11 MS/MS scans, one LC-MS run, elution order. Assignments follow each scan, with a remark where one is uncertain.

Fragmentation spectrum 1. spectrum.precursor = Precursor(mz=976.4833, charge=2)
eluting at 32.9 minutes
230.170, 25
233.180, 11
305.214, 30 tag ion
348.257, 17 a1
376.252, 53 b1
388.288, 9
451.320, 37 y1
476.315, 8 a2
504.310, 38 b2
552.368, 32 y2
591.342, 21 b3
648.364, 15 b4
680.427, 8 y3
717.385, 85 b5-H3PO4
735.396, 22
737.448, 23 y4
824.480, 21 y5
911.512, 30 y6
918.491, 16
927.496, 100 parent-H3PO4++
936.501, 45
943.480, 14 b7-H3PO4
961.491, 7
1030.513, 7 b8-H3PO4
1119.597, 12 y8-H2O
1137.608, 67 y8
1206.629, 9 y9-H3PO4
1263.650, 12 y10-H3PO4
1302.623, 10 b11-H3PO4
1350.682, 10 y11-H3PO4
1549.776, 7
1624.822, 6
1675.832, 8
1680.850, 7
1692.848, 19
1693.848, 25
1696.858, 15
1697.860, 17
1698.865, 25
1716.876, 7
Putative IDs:
#1 [TMTpro]-AQSGS[Phospho]PESSGQTK[TMTpro] [95%]
Precursor neutral mass: 1950.952 Da

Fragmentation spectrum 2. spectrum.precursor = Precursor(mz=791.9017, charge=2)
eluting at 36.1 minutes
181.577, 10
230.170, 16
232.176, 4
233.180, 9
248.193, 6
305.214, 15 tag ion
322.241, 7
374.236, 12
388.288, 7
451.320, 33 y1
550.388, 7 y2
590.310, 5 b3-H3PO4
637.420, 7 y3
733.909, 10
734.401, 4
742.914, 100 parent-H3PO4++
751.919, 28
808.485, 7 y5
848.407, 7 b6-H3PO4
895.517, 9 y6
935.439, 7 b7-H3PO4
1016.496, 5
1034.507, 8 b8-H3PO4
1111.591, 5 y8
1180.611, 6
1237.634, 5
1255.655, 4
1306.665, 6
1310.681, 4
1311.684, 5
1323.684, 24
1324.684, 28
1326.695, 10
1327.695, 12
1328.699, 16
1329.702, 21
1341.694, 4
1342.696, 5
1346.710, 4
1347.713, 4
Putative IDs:
#1 [TMTpro]-S[Phospho]SESGNSVK[TMTpro] [98%]
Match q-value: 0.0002; Species: Mus musculus; Precursor neutral mass: 1581.789 Da

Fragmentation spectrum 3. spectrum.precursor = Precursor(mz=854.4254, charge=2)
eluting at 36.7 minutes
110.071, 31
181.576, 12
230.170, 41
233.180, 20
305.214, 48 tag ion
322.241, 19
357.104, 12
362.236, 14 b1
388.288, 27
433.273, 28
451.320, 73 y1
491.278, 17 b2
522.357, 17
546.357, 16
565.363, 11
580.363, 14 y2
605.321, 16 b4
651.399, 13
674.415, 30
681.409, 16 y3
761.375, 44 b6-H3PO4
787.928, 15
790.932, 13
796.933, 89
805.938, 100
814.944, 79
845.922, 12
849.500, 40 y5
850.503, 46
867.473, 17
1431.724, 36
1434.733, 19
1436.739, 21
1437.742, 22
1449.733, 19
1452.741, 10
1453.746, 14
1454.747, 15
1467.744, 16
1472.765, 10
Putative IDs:
#1 [TMTpro]-GEGGSS[Phospho]PATEK[TMTpro] [80%]
#2 [TMTpro]-GEGGS[Phospho]SPATEK[TMTpro] [20%]
The peaks do not settle the modification site.
Species: Mus musculus; Precursor neutral mass: 1706.836 Da

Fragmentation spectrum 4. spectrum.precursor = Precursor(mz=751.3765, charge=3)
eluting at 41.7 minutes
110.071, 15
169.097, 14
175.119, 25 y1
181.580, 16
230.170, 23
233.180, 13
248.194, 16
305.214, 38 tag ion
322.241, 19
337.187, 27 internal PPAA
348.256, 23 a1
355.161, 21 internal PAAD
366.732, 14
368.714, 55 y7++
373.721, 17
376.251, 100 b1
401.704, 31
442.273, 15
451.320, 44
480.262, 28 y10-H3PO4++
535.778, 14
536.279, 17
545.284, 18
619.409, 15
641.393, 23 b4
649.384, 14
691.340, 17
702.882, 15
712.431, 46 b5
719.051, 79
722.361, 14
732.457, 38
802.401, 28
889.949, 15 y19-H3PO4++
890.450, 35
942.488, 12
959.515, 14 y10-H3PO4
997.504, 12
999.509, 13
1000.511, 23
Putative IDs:
#1 [TMTpro]-APPAAPAADEPGS[Phospho]PGGPPRR [90%]
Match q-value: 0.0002; Species: Mus musculus; Precursor neutral mass: 2251.108 Da

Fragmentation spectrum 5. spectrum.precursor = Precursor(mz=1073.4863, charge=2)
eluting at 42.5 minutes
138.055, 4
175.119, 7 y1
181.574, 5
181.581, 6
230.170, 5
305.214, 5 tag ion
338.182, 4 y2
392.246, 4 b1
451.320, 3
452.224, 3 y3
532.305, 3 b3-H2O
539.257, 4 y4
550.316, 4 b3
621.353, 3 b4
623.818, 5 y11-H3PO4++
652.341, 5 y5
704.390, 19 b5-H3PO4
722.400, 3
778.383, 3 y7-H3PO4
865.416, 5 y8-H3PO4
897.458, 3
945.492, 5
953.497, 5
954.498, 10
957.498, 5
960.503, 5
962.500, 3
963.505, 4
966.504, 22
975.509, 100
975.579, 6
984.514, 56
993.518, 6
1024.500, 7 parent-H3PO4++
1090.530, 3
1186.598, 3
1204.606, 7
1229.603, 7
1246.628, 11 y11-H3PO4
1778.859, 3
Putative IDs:
#1 [TMTpro]-SGTAT[Phospho]PQRSGS[Phospho]ISNYR [85%]
#2 [TMTpro]-SGTAT[Phospho]PQRS[Phospho]GSISNYR [15%]
The peaks do not settle the modification site.
Species: Mus musculus; Precursor neutral mass: 2144.958 Da

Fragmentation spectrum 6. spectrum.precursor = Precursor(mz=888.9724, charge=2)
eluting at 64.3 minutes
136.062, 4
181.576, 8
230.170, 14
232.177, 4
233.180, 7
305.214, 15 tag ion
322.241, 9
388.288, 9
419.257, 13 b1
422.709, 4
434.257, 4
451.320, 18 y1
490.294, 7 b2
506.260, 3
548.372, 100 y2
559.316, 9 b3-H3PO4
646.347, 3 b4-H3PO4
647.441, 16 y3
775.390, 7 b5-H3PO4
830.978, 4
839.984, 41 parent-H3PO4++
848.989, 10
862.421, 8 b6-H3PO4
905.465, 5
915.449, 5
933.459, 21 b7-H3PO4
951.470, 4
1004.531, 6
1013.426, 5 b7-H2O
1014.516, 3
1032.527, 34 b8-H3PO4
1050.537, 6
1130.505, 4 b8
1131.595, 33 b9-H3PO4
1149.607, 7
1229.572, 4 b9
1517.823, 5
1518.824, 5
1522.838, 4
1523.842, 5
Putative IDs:
#1 [TMTpro]-NAS[Phospho]SESAVVPK[TMTpro] [80%]
#2 [TMTpro]-NASS[Phospho]ESAVVPK[TMTpro] [15%]
The peaks do not settle the modification site.
Species: Mus musculus; Precursor neutral mass: 1775.930 Da

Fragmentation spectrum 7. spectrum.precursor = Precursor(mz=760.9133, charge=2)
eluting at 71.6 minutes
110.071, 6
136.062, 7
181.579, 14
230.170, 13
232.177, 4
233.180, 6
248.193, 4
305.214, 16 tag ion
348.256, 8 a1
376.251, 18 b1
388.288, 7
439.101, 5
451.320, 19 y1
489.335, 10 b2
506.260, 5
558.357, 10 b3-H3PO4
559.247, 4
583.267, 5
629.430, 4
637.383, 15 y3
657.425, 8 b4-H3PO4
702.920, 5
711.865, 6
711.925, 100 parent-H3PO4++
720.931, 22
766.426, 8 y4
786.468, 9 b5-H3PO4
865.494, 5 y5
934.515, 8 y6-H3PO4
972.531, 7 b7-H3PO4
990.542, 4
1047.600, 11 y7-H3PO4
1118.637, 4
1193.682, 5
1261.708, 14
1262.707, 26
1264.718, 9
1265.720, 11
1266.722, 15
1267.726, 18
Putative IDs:
#1 [TMTpro]-ALS[Phospho]VEGEK[TMTpro] [99%]
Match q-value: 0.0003; Species: Mus musculus; Precursor neutral mass: 1519.812 Da

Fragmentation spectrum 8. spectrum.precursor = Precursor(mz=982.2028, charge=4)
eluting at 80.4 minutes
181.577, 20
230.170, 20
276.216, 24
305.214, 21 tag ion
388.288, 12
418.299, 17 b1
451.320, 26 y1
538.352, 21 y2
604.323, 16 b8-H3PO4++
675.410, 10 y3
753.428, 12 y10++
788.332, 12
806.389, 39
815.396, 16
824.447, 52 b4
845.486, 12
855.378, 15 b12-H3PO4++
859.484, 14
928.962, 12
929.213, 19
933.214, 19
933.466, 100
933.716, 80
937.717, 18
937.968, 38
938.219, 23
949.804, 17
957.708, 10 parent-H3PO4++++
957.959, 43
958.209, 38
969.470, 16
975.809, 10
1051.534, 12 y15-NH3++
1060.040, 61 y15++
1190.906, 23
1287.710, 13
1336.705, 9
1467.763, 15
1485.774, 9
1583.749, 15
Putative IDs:
#1 [TMTpro]-LYQDTRGS[Phospho]YGS[Phospho]DPEEEEYRQQLAAHSK[TMTpro] [40%]
#2 [TMTpro]-LYQDTRGS[Phospho]Y[Phospho]GSDPEEEEYRQQLAAHSK[TMTpro] [30%]
#3 [TMTpro]-LYQDT[Phospho]RGSYGS[Phospho]DPEEEEYRQQLAAHSK[TMTpro] [10%]
#4 [TMTpro]-LYQDT[Phospho]RGSY[Phospho]GSDPEEEEYRQQLAAHSK[TMTpro] [5%]
The peaks do not settle the modification site.
Species: Mus musculus; Precursor neutral mass: 3924.782 Da

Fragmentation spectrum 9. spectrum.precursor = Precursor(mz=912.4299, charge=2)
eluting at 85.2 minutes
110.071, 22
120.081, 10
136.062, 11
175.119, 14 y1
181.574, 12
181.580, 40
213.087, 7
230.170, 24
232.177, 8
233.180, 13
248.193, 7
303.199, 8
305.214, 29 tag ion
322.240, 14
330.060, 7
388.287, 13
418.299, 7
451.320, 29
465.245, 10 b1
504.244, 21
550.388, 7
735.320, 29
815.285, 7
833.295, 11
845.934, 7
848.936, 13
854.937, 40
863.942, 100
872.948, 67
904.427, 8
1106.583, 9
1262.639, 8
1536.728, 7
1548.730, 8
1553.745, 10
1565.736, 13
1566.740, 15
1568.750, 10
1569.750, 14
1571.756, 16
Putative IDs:
#1 [TMTpro]-C[Carbamidomethyl]SS[Phospho]LSSLSQEVSR [15%]
#2 [TMTpro]-C[Carbamidomethyl]SSLS[Phospho]SLSQEVSR [15%]
#3 [TMTpro]-C[Carbamidomethyl]S[Phospho]SLSSLSQEVSR [15%]
#4 [TMTpro]-C[Carbamidomethyl]SSLSS[Phospho]LSQEVSR [10%]
The peaks do not settle the modification site.
Precursor neutral mass: 1822.845 Da

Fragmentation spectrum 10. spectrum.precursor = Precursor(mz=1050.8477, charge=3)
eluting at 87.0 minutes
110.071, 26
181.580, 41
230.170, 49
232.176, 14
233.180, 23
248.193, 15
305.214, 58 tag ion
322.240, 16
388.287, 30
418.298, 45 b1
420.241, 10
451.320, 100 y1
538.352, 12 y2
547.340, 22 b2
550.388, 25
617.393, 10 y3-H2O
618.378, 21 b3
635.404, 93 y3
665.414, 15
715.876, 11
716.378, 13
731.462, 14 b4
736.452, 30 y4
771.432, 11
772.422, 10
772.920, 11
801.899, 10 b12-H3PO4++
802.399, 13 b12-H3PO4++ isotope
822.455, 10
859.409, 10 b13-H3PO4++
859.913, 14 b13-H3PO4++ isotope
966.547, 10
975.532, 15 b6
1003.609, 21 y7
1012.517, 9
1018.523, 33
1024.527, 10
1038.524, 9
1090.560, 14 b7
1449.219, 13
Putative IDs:
#1 [TMTpro]-LEAIEDDS[Phospho]GRETDSSSAPAVTPSK[TMTpro] [60%]
#2 [TMTpro]-LEAIEDDSGRET[Phospho]DSSSAPAVTPSK[TMTpro] [35%]
The peaks do not settle the modification site.
Species: Mus musculus; Precursor neutral mass: 3149.521 Da

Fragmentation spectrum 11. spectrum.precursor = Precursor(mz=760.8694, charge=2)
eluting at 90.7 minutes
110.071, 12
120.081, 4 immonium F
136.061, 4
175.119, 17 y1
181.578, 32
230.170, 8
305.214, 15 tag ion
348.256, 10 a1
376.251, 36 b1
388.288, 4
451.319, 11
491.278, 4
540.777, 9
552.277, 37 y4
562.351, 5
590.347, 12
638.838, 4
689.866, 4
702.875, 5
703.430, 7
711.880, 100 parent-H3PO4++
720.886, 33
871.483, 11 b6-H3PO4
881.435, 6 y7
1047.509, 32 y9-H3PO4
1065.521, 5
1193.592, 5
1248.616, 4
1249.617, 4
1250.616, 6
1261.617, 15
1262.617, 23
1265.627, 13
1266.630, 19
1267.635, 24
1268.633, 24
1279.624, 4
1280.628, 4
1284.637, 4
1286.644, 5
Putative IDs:
#1 [TMTpro]-APS[Phospho]TLDFTER [90%]
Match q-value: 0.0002; Species: Mus musculus; Precursor neutral mass: 1519.724 Da

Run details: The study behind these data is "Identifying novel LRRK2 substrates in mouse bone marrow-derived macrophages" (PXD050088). Species: Mus musculus. Experimental condition: material: bone marrow-derived macrophages. For digestion, trypsin was used. Tandem mass spectra were obtained on Orbitrap Eclipse by means of HCD fragmentation.